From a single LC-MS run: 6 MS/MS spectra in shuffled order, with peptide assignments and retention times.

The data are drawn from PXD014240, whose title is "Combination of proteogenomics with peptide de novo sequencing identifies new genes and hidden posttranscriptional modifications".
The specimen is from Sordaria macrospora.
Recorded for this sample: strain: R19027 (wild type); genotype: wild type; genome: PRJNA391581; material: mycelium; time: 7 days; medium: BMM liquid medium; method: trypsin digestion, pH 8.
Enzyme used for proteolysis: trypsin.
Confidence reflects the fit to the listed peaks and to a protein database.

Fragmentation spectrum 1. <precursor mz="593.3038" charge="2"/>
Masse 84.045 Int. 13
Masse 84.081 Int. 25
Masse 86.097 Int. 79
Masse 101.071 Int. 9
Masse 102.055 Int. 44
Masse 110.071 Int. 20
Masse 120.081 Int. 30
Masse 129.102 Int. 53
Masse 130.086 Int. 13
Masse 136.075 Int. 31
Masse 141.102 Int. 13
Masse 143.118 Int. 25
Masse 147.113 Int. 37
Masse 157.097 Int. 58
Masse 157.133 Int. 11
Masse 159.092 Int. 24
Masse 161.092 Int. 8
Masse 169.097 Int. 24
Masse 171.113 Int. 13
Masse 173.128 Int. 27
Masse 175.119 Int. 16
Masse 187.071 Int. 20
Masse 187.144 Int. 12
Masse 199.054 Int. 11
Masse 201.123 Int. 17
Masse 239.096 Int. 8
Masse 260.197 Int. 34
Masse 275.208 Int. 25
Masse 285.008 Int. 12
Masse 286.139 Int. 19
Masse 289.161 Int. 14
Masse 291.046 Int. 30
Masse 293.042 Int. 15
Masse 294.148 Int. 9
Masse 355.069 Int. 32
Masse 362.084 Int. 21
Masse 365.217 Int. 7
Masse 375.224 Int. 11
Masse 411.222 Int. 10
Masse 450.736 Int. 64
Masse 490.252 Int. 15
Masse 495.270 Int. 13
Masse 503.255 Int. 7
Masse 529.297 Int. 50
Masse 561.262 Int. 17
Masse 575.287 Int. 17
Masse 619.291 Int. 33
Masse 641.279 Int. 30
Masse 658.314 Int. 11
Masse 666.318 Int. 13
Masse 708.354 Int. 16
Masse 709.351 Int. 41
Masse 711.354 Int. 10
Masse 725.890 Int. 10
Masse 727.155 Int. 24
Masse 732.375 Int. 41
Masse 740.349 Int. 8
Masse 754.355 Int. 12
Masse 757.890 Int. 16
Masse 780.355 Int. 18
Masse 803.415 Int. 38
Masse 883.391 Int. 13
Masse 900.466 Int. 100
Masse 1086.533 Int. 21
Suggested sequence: VGEPALEDDLK (prob. 99%)
Ion assignments:
y8: 900.466
Imm-L/I: 86.097
y8^2+: 450.736
b2: 157.097
a2: 129.102
Imm-E: 102.055
y6: 732.375
y7: 803.415
y1: 147.113
y2: 260.197
y5: 619.291
int. PALEDD: 641.279
Imm-K-NH3: 84.081
int. PA: 169.097
y10: 1086.533
int. GE: 187.071
b3: 286.139
y4: 490.252
Imm-E-H2O: 84.045
int. PA-CO: 141.102
y1-NH3: 130.086
y3: 375.224
int. EPAL: 411.222
tR = 38.0 min

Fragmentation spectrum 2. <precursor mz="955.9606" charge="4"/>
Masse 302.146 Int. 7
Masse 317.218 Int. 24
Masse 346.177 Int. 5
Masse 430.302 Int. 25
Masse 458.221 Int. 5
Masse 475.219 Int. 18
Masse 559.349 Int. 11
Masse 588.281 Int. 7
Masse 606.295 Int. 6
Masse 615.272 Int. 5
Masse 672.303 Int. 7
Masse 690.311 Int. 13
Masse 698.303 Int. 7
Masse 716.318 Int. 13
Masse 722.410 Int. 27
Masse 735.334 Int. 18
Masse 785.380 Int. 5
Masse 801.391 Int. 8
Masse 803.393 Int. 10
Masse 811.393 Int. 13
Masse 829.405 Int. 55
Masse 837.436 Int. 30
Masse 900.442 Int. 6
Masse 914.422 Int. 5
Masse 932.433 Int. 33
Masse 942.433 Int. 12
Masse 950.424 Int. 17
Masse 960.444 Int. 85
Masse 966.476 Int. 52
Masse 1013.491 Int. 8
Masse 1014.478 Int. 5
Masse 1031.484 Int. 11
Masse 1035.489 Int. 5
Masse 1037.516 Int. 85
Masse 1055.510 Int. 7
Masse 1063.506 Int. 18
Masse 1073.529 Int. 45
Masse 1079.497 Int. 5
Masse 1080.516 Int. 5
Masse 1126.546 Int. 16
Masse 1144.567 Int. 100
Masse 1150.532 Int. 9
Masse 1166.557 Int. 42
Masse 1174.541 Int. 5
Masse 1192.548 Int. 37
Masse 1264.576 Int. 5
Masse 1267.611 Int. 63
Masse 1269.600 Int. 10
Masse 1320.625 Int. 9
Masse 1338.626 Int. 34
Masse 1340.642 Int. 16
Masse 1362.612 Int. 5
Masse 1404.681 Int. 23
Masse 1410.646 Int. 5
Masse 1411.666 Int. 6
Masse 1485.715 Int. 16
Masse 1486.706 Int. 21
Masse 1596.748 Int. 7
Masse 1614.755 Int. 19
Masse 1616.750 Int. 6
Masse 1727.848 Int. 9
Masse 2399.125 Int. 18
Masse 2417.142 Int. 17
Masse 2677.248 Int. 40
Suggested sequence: KQGDGETIMLAPYPTFESQLEFATEAEDYELGLK (prob. 99%)
Ion assignments:
b11: 1144.567
y9: 1037.516
b9: 960.444
y11: 1267.611
b8: 829.405
y8: 966.476
b10: 1073.529
y10: 1166.557
y23: 2677.248
y7: 837.436
y6: 722.410
y4: 430.302
y3: 317.218
b13: 1404.681
y13 isotope: 1486.706
y14: 1614.755
int. ETIM: 475.219
int. PYPTFE: 735.334
y21-H2O: 2399.125
y21: 2417.142
y13: 1485.715
b11-H2O: 1126.546
int. PTFESQ: 690.311
b7: 716.318
b8-H2O: 811.393
b9-H2O: 942.433
y5: 559.349
y12-H2O: 1320.625
y15: 1727.848
b10-H2O: 1055.510
b7-H2O: 698.303
y14-H2O: 1596.748
int. PYPTF: 606.295
b6: 615.272
int. TIM: 346.177
tR = 101.2 min

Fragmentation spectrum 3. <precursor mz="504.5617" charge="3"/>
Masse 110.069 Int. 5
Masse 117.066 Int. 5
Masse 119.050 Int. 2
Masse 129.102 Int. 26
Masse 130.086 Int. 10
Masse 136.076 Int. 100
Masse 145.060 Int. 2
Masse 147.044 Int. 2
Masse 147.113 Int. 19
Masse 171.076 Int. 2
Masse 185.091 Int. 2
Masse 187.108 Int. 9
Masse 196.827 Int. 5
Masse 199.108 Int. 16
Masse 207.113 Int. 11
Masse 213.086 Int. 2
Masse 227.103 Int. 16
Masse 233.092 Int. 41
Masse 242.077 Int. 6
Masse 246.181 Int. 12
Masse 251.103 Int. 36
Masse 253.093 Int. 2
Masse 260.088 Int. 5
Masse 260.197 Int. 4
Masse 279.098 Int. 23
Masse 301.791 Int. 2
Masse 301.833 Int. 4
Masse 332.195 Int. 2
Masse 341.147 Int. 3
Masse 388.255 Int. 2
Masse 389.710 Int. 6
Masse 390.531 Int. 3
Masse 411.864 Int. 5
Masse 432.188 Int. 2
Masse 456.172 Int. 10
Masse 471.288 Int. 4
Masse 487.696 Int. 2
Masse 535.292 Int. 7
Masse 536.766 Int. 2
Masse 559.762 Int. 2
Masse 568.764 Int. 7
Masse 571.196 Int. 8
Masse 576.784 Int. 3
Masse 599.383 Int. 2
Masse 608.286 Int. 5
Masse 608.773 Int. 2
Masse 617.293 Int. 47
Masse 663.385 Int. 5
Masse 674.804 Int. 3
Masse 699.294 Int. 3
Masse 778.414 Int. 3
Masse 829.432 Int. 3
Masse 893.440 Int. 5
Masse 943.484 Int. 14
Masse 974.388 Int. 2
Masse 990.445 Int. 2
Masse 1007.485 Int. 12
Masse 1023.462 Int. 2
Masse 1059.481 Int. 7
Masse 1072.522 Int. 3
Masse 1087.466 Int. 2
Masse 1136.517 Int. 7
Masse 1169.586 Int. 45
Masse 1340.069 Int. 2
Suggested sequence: YDPENDDKM(+15.99)QIK (prob. 99%)
Ion assignments:
Imm-Y: 136.076
y10^2+: 617.293
y10-CH4SO: 1169.586
a2: 251.103
y1-H2O: 129.102
b2: 279.098
y1: 147.113
int. PE-CO: 199.108
int. PE: 227.103
y8-CH4SO: 943.484
y8: 1007.485
int. DPEN: 456.172
y1-NH3: 130.086
int. PENDD: 571.196
y4: 535.292
y9: 1136.517
y9^2+: 568.764
y6^2+: 389.710
y10^3+: 411.864
y7: 893.440
y10-H2O^2+: 608.286
y5: 663.385
y2: 260.197
int. PEN: 341.147
y9-CH4SO: 1072.522
y11^2+: 674.804
y6: 778.414
int. PENDDK: 699.294
y5-CH4SO: 599.383
int. DP-CO: 185.091
y5^2+: 332.195
int. DP: 213.086
y10-NH3^2+: 608.773
y9-H2O^2+: 559.762
y9-CH4SO^2+: 536.766
y8-NH3: 990.445
y3: 388.255
tR = 9.2 min

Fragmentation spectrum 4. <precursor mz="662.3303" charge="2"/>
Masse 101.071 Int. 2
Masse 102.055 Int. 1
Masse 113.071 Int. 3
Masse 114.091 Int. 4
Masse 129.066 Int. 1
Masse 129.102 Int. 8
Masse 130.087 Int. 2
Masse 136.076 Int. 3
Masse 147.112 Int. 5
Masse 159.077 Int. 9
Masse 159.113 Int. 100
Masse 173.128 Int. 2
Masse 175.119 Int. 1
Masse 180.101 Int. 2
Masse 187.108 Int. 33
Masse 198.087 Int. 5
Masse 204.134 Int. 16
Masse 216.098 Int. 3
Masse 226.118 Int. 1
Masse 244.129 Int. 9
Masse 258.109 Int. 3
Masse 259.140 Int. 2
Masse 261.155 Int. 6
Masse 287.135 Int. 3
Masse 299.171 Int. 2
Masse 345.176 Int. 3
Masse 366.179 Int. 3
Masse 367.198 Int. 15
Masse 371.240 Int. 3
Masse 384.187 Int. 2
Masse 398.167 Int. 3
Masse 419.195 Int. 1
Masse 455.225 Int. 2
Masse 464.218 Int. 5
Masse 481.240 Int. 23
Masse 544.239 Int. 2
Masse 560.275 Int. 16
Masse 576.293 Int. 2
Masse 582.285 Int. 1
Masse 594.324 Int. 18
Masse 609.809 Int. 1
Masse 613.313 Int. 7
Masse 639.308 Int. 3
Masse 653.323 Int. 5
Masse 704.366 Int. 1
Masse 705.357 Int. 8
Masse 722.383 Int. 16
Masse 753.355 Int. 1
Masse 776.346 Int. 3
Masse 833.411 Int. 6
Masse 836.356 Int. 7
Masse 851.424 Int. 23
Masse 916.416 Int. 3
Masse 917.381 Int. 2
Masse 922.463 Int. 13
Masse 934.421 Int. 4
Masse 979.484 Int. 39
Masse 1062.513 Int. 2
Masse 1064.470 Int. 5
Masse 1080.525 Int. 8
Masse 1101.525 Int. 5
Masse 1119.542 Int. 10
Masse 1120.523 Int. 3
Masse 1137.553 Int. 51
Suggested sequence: SVGTGAEQLNYGK (prob. 99%)
Ion assignments:
a2: 159.113
y11: 1137.553
y9: 979.484
b2: 187.108
y4: 481.240
y7: 851.424
y5: 594.324
y2: 204.134
y11-H2O^2+: 560.275
y6: 722.383
y3: 367.198
y8: 922.463
y11-H2O: 1119.542
b3: 244.129
int. GT: 159.077
y10: 1080.525
y1-H2O: 129.102
y6-NH3: 705.357
y7-H2O: 833.411
int. GTG-H2O: 198.087
y1: 147.112
parent-H2O^2+: 653.323
y4-NH3: 464.218
Imm-Y: 136.076
int. EQ: 258.109
int. GTG: 216.098
b11: 1120.523
b4: 345.176
int. GTGA: 287.135
b5-H2O: 384.187
y1-NH3: 130.087
b6-H2O: 455.225
y10-H2O: 1062.513
Imm-Q: 101.071
Imm-E: 102.055
int. GA: 129.066
b3-H2O: 226.118
y12-H2O^2+: 609.809
tR = 23.2 min

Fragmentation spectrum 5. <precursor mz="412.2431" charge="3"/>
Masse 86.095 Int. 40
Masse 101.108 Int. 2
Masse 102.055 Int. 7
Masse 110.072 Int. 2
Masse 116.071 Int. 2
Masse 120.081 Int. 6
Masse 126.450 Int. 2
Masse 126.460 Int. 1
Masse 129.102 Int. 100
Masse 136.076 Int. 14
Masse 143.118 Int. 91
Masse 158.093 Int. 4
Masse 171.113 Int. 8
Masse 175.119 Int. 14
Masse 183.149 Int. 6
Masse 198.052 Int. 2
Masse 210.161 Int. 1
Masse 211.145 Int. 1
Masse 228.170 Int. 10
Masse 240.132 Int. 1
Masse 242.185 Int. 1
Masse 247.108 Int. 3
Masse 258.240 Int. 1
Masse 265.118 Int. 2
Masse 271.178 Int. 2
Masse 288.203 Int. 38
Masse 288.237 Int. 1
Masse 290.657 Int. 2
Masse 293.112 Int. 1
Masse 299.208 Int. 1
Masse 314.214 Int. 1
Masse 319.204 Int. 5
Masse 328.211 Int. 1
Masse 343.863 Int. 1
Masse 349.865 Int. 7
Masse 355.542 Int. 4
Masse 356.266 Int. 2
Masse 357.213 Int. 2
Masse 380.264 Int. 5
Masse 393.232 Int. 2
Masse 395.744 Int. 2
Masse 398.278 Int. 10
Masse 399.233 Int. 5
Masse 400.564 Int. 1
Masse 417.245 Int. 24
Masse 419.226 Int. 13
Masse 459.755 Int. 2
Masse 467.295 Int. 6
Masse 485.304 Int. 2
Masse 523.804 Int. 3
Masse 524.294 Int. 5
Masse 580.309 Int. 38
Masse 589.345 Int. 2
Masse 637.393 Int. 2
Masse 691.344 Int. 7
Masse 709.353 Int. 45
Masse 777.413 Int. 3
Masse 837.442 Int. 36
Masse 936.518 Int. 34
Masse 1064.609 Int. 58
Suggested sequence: GLKVKEYELR (prob. 99%)
Ion assignments:
a2: 143.118
y8: 1064.609
y5: 709.353
Imm-L/I: 86.095
y2: 288.203
y4: 580.309
y6: 837.442
y7: 936.518
y3: 417.245
y1: 175.119
Imm-Y: 136.076
y6^2+: 419.226
b4: 398.278
int. KV: 228.170
b2: 171.113
y5-H2O: 691.344
Imm-E: 102.055
y8-NH3^2+: 524.294
y3-H2O: 399.233
b4-H2O: 380.264
b6-H2O^2+: 319.204
y8^3+: 355.542
y1-NH3: 158.093
y8-H2O^2+: 523.804
int. KVK: 356.266
int. VKE: 357.213
y2-NH3: 271.178
y9^2+: 589.345
y4^2+: 290.657
y7-H2O^2+: 459.755
int. EY-CO: 265.118
Imm-K: 101.108
int. EY: 293.112
int. LK: 242.185
b6^2+: 328.211
b3: 299.208
tR = 16.8 min

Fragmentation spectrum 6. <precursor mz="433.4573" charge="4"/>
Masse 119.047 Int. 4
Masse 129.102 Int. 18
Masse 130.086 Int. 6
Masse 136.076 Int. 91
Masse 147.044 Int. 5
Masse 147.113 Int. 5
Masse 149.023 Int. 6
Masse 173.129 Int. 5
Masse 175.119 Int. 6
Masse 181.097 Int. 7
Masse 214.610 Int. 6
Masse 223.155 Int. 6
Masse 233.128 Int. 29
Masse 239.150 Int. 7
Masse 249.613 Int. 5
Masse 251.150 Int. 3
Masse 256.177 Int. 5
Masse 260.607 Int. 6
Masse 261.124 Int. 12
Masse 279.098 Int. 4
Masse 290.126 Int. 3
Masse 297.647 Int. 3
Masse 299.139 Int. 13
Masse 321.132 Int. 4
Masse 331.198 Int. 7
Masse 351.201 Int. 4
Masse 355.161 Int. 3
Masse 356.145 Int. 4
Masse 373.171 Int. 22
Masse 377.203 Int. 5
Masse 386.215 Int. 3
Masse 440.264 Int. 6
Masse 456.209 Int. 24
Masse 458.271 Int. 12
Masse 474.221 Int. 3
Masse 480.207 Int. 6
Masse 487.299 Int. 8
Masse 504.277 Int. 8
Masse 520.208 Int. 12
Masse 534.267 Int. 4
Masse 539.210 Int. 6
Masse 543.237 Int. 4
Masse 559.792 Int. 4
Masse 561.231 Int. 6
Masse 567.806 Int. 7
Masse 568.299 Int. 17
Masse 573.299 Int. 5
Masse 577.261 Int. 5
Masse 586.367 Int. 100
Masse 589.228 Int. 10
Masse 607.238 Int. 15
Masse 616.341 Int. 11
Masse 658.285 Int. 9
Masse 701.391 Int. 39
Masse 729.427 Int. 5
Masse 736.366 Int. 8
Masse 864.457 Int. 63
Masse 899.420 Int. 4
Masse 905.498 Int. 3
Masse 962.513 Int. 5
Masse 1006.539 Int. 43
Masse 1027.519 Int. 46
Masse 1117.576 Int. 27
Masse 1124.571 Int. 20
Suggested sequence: KEDM(+15.99)SPYYDVRPSK (prob. 99%)
Ion assignments:
y5: 586.367
Imm-Y: 136.076
y7: 864.457
y8: 1027.519
y6: 701.391
int. PY-CO: 233.128
b4-CH4SO: 456.209
b3: 373.171
y9: 1124.571
y1-H2O: 129.102
b5: 607.238
b4: 520.208
int. PY: 261.124
b5-H2O: 589.228
y4: 487.299
y3: 331.198
int. PYYD: 539.210
b4^2+: 260.607
int. VRPS: 440.264
y1-NH3: 130.086
y1: 147.113
int. VR: 256.177
b5-CH4SO: 543.237
b3-NH3: 356.145
int. YDVR: 534.267
int. YD: 279.098
y6^2+: 351.201
b3-H2O: 355.161
tR = 14.3 min